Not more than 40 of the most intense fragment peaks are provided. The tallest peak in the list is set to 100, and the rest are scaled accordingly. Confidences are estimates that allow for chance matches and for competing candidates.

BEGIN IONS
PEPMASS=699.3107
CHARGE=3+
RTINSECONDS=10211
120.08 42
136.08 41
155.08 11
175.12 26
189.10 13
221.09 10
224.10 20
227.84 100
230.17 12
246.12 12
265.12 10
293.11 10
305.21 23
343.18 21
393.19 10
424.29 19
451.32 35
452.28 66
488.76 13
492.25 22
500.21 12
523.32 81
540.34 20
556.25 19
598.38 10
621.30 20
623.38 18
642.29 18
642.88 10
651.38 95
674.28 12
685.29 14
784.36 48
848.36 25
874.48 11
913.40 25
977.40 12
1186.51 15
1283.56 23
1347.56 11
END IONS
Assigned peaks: immonium F 120.08, immonium Y 136.08, internal PG 155.08, y1 175.12, internal EY-CO 265.12, internal EY 293.11, tag ion 305.21, y3 393.19, a1 424.29, b1 452.28, y4-CH4SO 492.25, b2 523.32, y4 556.25, y5-CH4SO 621.30, a3 623.38, b3 651.38, y11-H3PO4 2+ 674.28, y5 685.29, y6-CH4SO 784.36, y6 848.36, b6-H3PO4 874.48, y7-CH4SO 913.40, y7 977.40, y11-H3PO4 1347.56
Sequences that fit:
1. (+304.21)-FAQPGS(+79.97)FEYEYAM(+15.99)R (confidence 99%)
Chemical formula: C86[13C]7H132N19[15N]2O30PS; Organism: Homo sapiens

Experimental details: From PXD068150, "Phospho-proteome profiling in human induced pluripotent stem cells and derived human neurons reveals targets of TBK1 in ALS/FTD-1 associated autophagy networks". Origin (species): Homo sapiens. Recorded for this sample: method: TMTpro 18-plex, Orbitrap HCD MS2. Protease: trypsin. Fragmentation mode: HCD.